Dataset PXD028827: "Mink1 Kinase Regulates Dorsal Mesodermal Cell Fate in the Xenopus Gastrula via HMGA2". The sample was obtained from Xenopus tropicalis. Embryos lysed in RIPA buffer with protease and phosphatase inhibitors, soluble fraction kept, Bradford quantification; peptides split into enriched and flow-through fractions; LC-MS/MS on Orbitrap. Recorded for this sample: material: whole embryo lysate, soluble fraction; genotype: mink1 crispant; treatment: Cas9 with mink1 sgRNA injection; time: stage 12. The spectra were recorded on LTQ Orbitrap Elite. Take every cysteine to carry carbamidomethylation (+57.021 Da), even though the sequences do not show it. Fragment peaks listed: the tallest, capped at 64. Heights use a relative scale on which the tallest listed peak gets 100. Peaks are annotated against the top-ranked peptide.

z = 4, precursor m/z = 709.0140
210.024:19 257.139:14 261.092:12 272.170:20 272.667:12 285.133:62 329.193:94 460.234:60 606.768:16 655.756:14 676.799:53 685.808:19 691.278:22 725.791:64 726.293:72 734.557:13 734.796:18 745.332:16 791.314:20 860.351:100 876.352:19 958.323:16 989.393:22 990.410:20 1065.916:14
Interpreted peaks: nothing assigned
Candidate: no confident match